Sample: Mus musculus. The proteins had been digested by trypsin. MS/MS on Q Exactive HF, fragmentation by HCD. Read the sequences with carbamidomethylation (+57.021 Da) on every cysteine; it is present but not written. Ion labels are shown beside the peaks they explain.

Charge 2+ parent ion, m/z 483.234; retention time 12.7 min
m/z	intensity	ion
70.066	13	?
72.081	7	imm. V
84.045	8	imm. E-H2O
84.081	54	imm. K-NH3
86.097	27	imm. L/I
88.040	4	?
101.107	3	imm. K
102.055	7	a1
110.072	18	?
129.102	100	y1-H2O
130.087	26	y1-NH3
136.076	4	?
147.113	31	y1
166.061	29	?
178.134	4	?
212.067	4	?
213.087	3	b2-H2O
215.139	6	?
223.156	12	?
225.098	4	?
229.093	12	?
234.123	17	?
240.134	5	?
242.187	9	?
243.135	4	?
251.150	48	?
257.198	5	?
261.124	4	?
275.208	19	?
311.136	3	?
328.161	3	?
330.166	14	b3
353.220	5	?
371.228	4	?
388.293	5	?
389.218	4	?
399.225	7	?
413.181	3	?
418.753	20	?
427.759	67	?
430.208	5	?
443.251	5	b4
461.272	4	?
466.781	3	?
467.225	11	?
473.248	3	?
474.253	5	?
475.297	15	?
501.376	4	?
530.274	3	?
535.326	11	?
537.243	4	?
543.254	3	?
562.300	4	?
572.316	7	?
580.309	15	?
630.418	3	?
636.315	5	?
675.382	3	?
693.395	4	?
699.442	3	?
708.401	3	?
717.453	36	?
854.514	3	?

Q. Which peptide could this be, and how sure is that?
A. ETVISCEK (95%)

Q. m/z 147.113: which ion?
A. The identity of the m/z 147.113 peak is y1: the last residue (K), charge 1+.

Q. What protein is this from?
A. SSX member B14 (Ssxb14, A2AHC7), residues 2 to 9.

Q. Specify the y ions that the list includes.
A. y1.

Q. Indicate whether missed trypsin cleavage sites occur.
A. No missed cleavages.